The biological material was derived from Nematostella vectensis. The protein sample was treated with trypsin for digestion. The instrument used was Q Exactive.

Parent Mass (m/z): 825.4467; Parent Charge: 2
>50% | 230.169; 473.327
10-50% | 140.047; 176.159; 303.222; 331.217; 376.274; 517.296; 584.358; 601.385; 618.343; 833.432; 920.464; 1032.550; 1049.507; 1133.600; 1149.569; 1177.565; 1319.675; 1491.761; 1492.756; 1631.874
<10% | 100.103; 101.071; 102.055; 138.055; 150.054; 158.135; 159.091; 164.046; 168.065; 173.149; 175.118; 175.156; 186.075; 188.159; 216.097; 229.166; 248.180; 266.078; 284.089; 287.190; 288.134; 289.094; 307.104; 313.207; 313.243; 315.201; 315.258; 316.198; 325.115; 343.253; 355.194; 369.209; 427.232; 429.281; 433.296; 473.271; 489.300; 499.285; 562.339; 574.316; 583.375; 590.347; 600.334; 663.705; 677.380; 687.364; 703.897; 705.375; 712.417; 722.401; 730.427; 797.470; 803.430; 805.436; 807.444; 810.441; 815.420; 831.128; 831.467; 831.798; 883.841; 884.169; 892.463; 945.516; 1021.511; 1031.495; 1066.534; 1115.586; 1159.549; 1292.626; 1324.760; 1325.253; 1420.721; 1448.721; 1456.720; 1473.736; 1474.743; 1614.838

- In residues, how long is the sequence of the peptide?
  It contains 10 residues.

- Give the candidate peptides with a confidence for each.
  [TMT6plex]-TWTSQSEQPK[TMT6plex] (secure, 99%)

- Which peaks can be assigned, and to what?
  immonium Q = 101.07, immonium E = 102.06, immonium W = 159.09, int(SQ) = 216.10, intact tag = 230.17, int(WT) = 288.13, a1 = 303.22, b1 = 331.22, y1 = 376.27, y2 = 473.33, a2 = 489.30, b2-H2O = 499.29, b2 = 517.30, y3-H2O = 583.38, y3-NH3 = 584.36, a3 = 590.35, b3-H2O = 600.33, y3 = 601.39, b3 = 618.34, a4 = 677.38, b4-H2O = 687.36, b4 = 705.38, y4-H2O = 712.42, y4 = 730.43, a5 = 805.44, b5-H2O = 815.42, b5 = 833.43, a6 = 892.46, b6 = 920.46, y6 = 945.52, a7 = 1021.51, b7-H2O = 1031.50, y7 = 1032.55, b7 = 1049.51, y8-H2O = 1115.59, y8 = 1133.60, a8 = 1149.57, b8-H2O = 1159.55, b8 = 1177.57, y9 = 1319.68